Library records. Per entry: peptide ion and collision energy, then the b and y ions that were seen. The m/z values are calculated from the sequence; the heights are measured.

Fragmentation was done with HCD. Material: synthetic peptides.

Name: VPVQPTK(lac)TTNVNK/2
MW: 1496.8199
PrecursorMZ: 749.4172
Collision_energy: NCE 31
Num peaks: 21
147.11 29 y1
197.13 100 b2
261.16 29 y2
296.20 42 b3
360.22 6 y3
424.26 84 b4
474.27 17 y4
512.79 12 b9²⁺
537.79 55 y9²⁺
569.81 6 b10²⁺
575.31 29 y5
601.82 57 y10²⁺
619.34 12 b11²⁺
622.36 10 b6
676.36 29 y6
676.36 29 b12²⁺
699.88 66 y12²⁺
822.47 2 b7
876.48 10 y7
1074.58 38 y9
1202.64 7 y10

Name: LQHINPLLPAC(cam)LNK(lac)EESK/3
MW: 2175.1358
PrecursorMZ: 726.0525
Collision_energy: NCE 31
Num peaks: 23
147.11 49 y1
234.14 59 y2
242.15 38 b2
246.65 20 b4²⁺
352.20 100 b6²⁺
379.21 21 b3
408.74 17 b7²⁺
460.24 4 y7²⁺
492.23 21 y4
492.29 35 b4
606.34 81 b5
692.35 13 y5
703.39 28 b6
806.39 52 y6
816.47 58 b7
842.93 12 y14²⁺
919.47 23 y7
929.56 56 b8
968.00 50 y16²⁺
1015.52 14 b17²⁺
1079.50 15 y8
1247.59 8 y10
1473.76 3 y12

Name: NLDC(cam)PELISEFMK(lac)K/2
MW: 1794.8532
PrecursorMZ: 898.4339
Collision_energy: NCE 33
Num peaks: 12
147.11 31 y1
228.13 100 b2
343.16 56 b3
347.23 47 y2
478.27 18 y3
625.34 41 y4
754.38 20 y5
841.41 93 y6
954.50 54 y7
1067.58 44 y8
1196.62 10 y9
1293.68 91 y10

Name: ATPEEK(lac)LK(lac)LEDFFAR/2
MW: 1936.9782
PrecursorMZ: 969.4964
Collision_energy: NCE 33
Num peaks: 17
173.09 7 b2
175.12 28 y1
246.16 14 y2
393.22 14 y3
399.19 6 b4
540.29 52 y4
655.32 32 y5
728.35 8 b6
784.36 53 y6
883.45 21 y13²⁺
897.45 86 y7
1097.56 100 y8
1210.65 85 y9
1410.76 43 y10
1539.81 31 y11
1668.85 14 y12
1765.90 14 y13